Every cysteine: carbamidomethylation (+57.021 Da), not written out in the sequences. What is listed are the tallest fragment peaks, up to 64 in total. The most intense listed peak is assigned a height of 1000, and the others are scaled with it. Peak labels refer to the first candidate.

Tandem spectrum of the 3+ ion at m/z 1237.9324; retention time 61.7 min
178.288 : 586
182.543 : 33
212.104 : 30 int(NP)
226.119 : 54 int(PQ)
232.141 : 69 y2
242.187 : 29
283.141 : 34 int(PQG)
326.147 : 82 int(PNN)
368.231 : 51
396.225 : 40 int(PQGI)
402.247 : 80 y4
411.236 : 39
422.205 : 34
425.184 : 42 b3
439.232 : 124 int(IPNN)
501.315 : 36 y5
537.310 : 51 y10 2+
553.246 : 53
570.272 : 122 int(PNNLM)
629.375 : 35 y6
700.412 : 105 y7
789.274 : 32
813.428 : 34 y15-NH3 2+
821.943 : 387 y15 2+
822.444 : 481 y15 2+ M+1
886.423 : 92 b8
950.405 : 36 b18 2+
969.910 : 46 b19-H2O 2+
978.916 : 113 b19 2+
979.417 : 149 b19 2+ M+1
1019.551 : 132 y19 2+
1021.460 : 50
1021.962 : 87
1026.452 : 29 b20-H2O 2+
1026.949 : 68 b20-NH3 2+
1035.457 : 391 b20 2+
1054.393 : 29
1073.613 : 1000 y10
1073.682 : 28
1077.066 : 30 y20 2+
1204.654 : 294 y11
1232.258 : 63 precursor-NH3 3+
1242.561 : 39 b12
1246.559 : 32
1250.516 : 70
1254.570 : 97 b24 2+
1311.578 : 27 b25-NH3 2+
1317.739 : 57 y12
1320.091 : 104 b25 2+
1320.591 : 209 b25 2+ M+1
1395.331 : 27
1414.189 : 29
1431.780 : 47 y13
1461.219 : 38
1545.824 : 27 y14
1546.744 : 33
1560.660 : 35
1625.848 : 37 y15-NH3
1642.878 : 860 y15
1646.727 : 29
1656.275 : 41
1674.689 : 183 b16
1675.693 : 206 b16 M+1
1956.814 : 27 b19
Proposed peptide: YFNPVGAHPSGDMGEDPQGIPNNLMPYIAQVAVGR
Reliability: high, 99%
Formula: C164H247N45O50S2
Calculated monoisotopic mass: 3710.7610 Da
Protein match: UDP-glucose 4-epimerase (galE, P09147)
Location: 177-211
Organism: Escherichia coli
Observed mass: 3710.775 Da
Order taken from the database: Y1-N3, P4-H8, P9-D12, M13-E15, P17-Q18, P26-I28, A32-V33, G34-R35

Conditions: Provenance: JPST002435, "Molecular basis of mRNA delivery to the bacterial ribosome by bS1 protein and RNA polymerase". The origin of the sample is Escherichia coli. Peptides were produced with trypsin as the protease. Instrument: Orbitrap Fusion Lumos; fragmentation: HCD.